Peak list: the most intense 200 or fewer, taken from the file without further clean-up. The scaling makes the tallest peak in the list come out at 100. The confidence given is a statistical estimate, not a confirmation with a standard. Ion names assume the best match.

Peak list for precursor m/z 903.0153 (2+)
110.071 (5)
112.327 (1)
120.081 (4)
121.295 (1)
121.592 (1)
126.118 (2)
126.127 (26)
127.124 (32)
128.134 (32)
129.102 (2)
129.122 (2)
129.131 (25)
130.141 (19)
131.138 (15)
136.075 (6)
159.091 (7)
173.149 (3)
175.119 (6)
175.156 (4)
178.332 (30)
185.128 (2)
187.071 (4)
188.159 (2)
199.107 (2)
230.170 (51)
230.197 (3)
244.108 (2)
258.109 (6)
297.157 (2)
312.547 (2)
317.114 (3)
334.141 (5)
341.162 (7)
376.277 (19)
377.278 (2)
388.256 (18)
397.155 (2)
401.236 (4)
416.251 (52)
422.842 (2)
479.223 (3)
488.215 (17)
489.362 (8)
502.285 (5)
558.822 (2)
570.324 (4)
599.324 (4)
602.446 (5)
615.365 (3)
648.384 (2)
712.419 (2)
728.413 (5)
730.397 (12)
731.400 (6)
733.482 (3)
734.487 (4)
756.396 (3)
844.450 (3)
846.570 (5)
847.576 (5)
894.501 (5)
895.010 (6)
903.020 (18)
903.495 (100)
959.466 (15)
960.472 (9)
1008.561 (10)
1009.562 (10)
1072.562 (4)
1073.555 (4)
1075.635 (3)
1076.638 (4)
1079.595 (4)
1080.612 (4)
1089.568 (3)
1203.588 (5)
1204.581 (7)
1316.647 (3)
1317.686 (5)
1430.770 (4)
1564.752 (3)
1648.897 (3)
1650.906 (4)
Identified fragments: 230.17 (tag ion); 128.13 (reporter ion); 127.12 (reporter ion); 126.13 (reporter ion); 129.13 (reporter ion); 130.14 (reporter ion); 376.28 (y1); 903.02 (parent++); 131.14 (reporter ion); 959.47 (b7); 730.40 (b5); 960.47 (b7 isotope); 489.36 (y2); 1204.58 (b9 isotope); 895.01 (parent-NH3++ isotope); 731.40 (b5 isotope); 894.50 (parent-NH3++); 502.29 (b3); 1203.59 (b9); 847.58 (y5 isotope); 602.45 (y3); 846.57 (y5); 1076.64 (y7 isotope); 401.24 (b2); 1072.56 (b8); 1075.64 (y7); 733.48 (y4); 615.37 (b4); 377.28 (y1 isotope); 126.12 (reporter ion)
Best candidate: [+229.1629]-GNTLDNDIMLIK[+229.1629]
Chance of being right: 99%
Lower-ranked matches: none close
PTMs: a TMT 6/10/11-plex tag on the N-terminus and a TMT 6/10/11-plex tag on K12
Calculated monoisotopic mass: 1804.0170 Da
Mass error: -0.5 ppm
Species: Sus scrofa
Neutral mass: 1804.016 Da
Order not fixed by the main ion series: G1-N2, N6-D7

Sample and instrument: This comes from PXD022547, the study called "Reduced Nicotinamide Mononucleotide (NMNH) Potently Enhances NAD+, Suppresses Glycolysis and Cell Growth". Organism of origin: Homo sapiens. Conditions of this sample: material: cultured cells. Digestion of the proteins employed trypsin. Spectra were recorded on Orbitrap Fusion Lumos using HCD fragmentation.